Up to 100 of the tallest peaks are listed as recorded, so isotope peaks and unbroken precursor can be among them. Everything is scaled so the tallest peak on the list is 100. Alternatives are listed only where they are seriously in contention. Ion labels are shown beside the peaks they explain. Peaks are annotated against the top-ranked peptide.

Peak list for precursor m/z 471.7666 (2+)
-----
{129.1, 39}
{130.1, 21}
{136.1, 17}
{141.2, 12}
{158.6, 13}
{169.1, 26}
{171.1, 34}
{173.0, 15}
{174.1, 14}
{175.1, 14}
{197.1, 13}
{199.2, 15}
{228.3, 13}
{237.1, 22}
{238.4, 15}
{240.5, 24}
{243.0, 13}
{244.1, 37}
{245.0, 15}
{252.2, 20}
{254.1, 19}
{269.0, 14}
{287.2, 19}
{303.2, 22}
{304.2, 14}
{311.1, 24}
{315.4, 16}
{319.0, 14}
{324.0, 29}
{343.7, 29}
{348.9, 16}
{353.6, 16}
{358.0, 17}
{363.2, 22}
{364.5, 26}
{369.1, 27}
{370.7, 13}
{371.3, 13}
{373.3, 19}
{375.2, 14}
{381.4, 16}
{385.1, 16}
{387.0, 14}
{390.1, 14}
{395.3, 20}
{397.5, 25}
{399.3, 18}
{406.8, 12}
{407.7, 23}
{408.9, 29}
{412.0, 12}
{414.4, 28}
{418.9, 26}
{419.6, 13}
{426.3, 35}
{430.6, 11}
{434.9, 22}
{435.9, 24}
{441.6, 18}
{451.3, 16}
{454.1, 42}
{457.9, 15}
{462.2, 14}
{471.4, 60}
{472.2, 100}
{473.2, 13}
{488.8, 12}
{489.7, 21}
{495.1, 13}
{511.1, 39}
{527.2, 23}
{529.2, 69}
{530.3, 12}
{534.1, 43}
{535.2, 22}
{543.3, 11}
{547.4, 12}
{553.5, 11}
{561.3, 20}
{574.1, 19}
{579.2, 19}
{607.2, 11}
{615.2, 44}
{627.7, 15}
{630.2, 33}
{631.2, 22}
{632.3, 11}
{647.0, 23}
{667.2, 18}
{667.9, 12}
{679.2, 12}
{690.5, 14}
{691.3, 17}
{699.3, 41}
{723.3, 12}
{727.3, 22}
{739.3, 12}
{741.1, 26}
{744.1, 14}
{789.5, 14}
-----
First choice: no reliable match
Precursor neutral mass: 941.519 Da

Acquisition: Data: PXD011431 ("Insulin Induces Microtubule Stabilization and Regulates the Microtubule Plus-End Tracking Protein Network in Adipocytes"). Species in the dataset: Rattus norvegicus and Mus musculus. Fragment masses are of low resolution, good to about 0.5 m/z.